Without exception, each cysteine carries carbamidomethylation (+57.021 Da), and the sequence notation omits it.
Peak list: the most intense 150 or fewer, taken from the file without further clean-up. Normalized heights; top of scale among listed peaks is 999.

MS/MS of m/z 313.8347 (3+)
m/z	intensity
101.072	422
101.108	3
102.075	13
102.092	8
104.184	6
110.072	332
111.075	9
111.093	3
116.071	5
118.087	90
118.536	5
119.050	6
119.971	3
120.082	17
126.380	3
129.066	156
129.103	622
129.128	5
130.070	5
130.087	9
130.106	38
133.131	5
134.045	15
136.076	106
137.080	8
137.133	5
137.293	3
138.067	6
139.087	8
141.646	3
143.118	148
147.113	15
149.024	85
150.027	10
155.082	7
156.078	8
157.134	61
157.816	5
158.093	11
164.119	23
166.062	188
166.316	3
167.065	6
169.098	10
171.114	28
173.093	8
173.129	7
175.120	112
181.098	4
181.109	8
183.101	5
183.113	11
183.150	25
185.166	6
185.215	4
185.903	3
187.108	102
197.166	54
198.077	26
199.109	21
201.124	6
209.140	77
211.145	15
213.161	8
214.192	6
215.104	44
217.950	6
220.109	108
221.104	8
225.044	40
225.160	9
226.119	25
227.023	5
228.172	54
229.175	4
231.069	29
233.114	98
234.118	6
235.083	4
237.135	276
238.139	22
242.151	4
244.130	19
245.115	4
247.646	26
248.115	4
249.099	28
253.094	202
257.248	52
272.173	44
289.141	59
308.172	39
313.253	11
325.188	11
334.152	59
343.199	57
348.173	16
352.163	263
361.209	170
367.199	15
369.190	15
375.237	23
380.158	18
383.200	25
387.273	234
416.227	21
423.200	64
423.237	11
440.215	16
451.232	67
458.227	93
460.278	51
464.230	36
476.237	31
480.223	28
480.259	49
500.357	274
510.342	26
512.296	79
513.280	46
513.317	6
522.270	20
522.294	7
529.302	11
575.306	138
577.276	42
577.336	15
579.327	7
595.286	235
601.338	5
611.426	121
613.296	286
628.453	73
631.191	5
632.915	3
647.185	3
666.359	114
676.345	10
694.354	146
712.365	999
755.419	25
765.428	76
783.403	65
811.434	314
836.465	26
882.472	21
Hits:
- GAVHDVKDV (confidence 99%)
Modifications: none; Elemental formula: C40H66N12O14; Precursor error: +0.1 ppm; Matched intensity: 42%; Backbone bonds with an ion: 8 of 8; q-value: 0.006; Protein match: Dermcidin (DCD, P81605); Position in protein: 97-105; Observed mass: 938.482 Da; Peptide ends: one end was not made by the enzyme; Order not shown by the fragments: none
Assigned peaks: a2 at 101.072, imm K at 101.108, a2 iso1 at 102.075, imm H at 110.072, imm H iso1 at 111.075, y1 at 118.087, b2 at 129.066, b2 iso1 at 130.070, y3++ at 181.109, b4++ at 183.101, y2-H2O at 215.104, y2 at 233.114, y2 iso1 at 234.118, internal AVH at 308.172, y3-H2O at 343.199, y6-NH3++ at 348.173, internal VHD at 352.163, y3 at 361.209, internal AVHD at 423.200, internal VHDV at 451.232, internal DVKD at 458.227, y4 at 460.278, b5 at 480.223, internal HDVK at 480.259, y5 at 575.306, y6-H2O at 694.354, y6 at 712.365, y7 at 811.434, y8 at 882.472

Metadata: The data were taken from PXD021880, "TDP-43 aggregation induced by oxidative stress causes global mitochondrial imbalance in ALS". Organism: Mus musculus. Peptides were generated by digestion with trypsin. Instrument for these spectra: Q Exactive HF. Note that fragments of known charge are reported as if singly charged.